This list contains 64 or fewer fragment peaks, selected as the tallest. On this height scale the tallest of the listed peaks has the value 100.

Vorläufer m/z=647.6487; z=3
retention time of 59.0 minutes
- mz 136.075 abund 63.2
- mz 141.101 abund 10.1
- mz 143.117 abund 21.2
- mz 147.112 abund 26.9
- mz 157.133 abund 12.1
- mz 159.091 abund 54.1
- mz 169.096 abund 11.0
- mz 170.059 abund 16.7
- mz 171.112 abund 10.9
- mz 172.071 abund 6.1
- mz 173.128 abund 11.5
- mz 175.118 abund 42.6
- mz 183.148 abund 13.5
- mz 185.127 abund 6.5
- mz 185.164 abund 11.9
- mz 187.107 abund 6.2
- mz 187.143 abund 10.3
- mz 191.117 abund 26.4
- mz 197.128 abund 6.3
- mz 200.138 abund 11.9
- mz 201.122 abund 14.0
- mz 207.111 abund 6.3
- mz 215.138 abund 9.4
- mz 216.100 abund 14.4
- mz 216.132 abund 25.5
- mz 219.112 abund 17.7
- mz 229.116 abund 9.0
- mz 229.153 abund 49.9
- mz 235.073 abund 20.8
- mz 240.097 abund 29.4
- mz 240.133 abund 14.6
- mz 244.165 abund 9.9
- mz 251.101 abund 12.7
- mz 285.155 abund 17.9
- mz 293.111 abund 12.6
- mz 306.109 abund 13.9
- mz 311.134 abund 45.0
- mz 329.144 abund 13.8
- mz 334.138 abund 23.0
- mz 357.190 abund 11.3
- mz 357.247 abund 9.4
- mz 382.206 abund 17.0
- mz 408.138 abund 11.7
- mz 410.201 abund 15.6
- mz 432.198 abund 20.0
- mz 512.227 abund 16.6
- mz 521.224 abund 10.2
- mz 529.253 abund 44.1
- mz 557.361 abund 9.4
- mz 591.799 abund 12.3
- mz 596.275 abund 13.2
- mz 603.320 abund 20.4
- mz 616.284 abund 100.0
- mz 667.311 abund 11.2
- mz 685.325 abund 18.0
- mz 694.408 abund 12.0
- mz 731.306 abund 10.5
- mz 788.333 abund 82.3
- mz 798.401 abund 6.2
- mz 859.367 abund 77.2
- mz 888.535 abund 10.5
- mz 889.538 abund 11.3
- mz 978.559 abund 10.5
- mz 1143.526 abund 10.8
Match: EQAVWALGNIAGDSPPC[Carbamidomethyl]R (very strong)
Monoisotopic mass: 1939.9210 Da | Mass error: +1.7 ppm | Explained intensity: 53% | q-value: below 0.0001 | Organism: Phaeodactylum tricornutum | Neutral mass: 1939.924 Da | Order not fixed by the main ion series: E1-A3, V4-A6, G8-I10, P16-C17
Interpreted peaks: 143.117 = internal AV-CO, 157.133 = internal AL-CO, 159.091 = immonium W, 171.112 = internal AV, 172.071 = internal GN, 175.118 = y1, 185.127 = internal AL, 240.097 = b2-H2O, 285.155 = internal LGN, 311.134 = b3-H2O, 329.144 = b3, 357.190 = internal AVW, 410.201 = b4-H2O, 432.198 = y3, 512.227 = y4-NH3, 529.253 = y4, 596.275 = b5-H2O, 616.284 = y5, 667.311 = b6-H2O, 685.325 = b6, 731.306 = y6, 788.333 = y7, 798.401 = b7, 859.367 = y8, 1143.526 = y11

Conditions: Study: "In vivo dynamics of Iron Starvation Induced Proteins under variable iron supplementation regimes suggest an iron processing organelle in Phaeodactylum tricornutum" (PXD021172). This sample is of Phaeodactylum tricornutum origin. Experimental condition: material: cells. Digestion was done with trypsin. MS/MS acquired on Q Exactive Plus.